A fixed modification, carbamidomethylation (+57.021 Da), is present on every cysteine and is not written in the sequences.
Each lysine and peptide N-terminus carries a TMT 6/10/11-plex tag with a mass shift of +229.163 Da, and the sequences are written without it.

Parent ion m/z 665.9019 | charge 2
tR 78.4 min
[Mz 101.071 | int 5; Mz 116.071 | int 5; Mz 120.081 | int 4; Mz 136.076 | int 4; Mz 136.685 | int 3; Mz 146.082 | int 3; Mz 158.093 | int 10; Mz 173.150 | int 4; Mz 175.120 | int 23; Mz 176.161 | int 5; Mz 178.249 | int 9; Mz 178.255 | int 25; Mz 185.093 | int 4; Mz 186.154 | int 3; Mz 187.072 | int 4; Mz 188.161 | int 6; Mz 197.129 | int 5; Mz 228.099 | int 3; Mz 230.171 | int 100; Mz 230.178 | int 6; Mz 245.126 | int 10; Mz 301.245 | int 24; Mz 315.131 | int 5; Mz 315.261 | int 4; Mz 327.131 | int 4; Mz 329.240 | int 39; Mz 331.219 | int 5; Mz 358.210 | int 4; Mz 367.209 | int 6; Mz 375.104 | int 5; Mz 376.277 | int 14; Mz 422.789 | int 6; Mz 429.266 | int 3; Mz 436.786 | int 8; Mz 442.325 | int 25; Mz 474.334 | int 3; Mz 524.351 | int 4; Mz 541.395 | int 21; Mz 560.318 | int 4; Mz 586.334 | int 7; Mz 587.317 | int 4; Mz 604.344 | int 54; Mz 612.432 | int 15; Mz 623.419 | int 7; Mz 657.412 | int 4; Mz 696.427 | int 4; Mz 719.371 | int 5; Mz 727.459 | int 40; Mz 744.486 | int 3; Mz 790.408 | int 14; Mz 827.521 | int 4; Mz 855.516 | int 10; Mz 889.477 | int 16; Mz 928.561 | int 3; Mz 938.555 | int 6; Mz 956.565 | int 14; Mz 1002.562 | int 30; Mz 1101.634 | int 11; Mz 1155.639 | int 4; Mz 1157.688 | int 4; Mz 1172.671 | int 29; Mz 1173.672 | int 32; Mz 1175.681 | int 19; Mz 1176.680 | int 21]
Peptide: VLVADQTLSR
Confidence: firm, 99%
Chemical formula: C55[13C]4H104N15[15N]O18
Error: +5.5 ppm
Matched intensity: 62%
Cleavages seen: 8 of 9
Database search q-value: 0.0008
Observed mass: 1329.789 Da
Stretches of unproven order: L8-S9
Peak labels:
| m/z | ion |
|---|---|
| 101.071 | imm(Q) |
| 158.093 | y1-NH3 |
| 175.120 | y1 |
| 187.072 | AD internal |
| 230.171 | tag ion |
| 245.126 | y2-NH3 |
| 301.245 | a1 |
| 315.131 | ADQ internal |
| 329.240 | b1 |
| 358.210 | y3-NH3 |
| 442.325 | b2 |
| 541.395 | b3 |
| 586.334 | y5-H2O |
| 587.317 | y5-NH3 |
| 604.344 | y5 |
| 612.432 | b4 |
| 719.371 | y6 |
| 727.459 | b5 |
| 790.408 | y7 |
| 827.521 | a6 |
| 855.516 | b6 |
| 889.477 | y8 |
| 938.555 | b7-H2O |
| 956.565 | b7 |
| 1002.562 | y9 |

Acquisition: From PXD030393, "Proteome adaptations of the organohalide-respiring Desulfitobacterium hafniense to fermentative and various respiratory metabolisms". The analysed material came from Desulfitobacterium hafniense DCB-2. Experimental condition: strain: DCB-2; material: cells; extract: OFF-Gel peptide fraction; fraction: 06. Protease used: trypsin. Precursors were fragmented using HCD; instrument: Orbitrap Fusion Lumos.